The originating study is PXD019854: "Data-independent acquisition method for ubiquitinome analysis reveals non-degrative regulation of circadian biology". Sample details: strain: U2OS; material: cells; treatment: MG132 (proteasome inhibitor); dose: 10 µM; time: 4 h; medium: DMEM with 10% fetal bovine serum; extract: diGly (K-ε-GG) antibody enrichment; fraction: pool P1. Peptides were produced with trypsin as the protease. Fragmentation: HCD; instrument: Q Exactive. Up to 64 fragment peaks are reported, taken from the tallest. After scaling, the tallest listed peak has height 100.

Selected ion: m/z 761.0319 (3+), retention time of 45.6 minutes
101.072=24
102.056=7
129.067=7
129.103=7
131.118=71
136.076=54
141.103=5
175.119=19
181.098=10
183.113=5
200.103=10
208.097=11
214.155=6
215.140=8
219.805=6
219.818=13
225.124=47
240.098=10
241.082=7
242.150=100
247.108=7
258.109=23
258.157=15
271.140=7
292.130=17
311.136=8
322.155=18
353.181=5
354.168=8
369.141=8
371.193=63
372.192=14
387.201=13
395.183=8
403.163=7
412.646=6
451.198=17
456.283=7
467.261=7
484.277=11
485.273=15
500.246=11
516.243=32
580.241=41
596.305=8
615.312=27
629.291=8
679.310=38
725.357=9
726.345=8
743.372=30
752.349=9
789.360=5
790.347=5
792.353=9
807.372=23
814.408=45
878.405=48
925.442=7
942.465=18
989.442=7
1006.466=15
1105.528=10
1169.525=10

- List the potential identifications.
  LQEIK[+114.0429]EQEYQAQVEEM[+15.9949]R
Reliability: high, 99%

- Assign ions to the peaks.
  175.119 is y1; 322.155 is y2; 451.198 is y3; 580.241 is y4; 679.310 is y5; 807.372 is y6; 878.405 is y7; 1006.466 is y8; 1169.525 is y9; 242.150 is b2; 371.193 is b3; 484.277 is b4; 258.157 is y2-CH4SO; 387.201 is y3-CH4SO; 516.243 is y4-CH4SO; 615.312 is y5-CH4SO; 743.372 is y6-CH4SO; 789.360 is y6-H2O; 790.347 is y6-NH3; 395.183 is y6-H2O++; 814.408 is y7-CH4SO; 942.465 is y8-CH4SO; 989.442 is y8-NH3; 1105.528 is y9-CH4SO; 225.124 is b2-NH3; 353.181 is b3-H2O; 354.168 is b3-NH3; 214.155 is a2; 456.283 is a4; 200.103 is int. QA; 240.098 is int. QE-H2O; 258.109 is int. QE; 292.130 is int. YQ; 467.261 is int. EIK[+114.0429]-H2O; 485.273 is int. EIK[+114.0429]; 500.246 is int. K[+114.0429]EQ; 629.291 is int. K[+114.0429]EQE; 101.072 is immonium Q; 102.056 is immonium E; 136.076 is immonium Y

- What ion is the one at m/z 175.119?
  m/z 175.119 corresponds to y1, i.e. the last residue (R), charge 1+.